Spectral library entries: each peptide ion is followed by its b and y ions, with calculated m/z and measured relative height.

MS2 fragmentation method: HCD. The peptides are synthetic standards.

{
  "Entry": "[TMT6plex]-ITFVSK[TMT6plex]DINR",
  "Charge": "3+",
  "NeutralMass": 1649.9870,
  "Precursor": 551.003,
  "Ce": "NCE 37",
  "ms2": [[175.119,320,"y1"],[289.162,40,"y2"],[343.254,200,"b1"],[402.246,579,"y3"],[437.769,10,"y5++"],[444.302,130,"b2"],[481.285,50,"y6++"],[517.273,50,"y4"],[530.819,50,"y7++"],[567.868,80,"b6++"],[591.370,230,"b3"],[604.353,80,"y8++"],[625.381,999,"b7++"],[654.877,370,"y9++"],[681.924,100,"b8++"],[690.439,110,"b4"],[738.945,280,"b9++"],[777.471,30,"b5"],[874.531,10,"y5"],[961.563,50,"y6"],[1060.631,30,"y7"],[1207.700,20,"y8"],[1308.747,30,"y9"]]
}

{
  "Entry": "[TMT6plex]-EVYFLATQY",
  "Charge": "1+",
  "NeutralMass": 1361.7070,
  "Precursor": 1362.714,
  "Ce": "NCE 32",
  "ms2": [[310.140,10,"y2"],[359.213,300,"b1"],[458.281,420,"b2"],[621.345,749,"b3"],[768.413,999,"b4"],[881.497,709,"b5"],[952.534,480,"b6"],[1053.582,140,"b7"],[1181.640,50,"b8"]]
}

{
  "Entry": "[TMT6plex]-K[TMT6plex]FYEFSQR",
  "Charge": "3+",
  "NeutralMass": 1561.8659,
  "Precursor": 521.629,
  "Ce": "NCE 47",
  "ms2": [[175.119,999,"y1"],[294.218,290,"b1++"],[303.178,120,"y2"],[367.752,450,"b2++"],[390.210,150,"y3"],[449.284,490,"b3++"],[513.805,699,"b4++"],[537.278,420,"y4"],[587.339,70,"b5++"],[587.428,80,"b1"],[630.855,30,"b6++"],[666.321,130,"y5"],[694.884,30,"b7++"],[734.497,30,"b2"],[829.384,110,"y6"],[976.452,120,"y7"],[1026.602,30,"b4"]]
}

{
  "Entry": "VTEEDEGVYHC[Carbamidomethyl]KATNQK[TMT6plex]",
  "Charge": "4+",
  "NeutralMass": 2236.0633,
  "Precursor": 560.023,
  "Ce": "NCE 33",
  "ms2": [[201.123,599,"b2"],[376.276,999,"y1"],[460.241,210,"y9+++"],[504.334,659,"y2"],[512.271,200,"y11+++"],[539.797,500,"y7++"],[555.286,200,"y12+++"],[608.327,869,"y8++"],[618.377,539,"y3"],[689.859,759,"y9++"],[719.425,669,"y4"],[739.393,170,"y10++"],[767.904,639,"y11++"],[790.462,809,"y5"],[832.425,210,"y12++"],[889.938,470,"y13++"],[918.557,290,"y6"],[931.405,300,"b16++"],[954.460,430,"y14++"],[1022.431,130,"b9"],[1078.588,430,"y7"]]
}

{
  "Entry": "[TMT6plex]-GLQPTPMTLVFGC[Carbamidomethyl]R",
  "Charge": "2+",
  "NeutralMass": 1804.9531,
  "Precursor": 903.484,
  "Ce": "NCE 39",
  "ms2": [[175.119,240,"y1"],[287.192,539,"b1"],[335.150,20,"y2"],[392.171,80,"y3"],[400.276,829,"b2"],[528.334,999,"b3"],[539.240,130,"y4"],[625.387,60,"b4"],[638.308,90,"y5"],[726.435,330,"b5"],[751.392,80,"y6"],[852.440,70,"y7"],[954.528,60,"b7"],[983.480,30,"y8"],[1055.576,80,"b8"],[1080.533,270,"y9"],[1168.660,70,"b9"],[1181.581,70,"y10"],[1278.633,460,"y11"],[1406.692,70,"y12"]]
}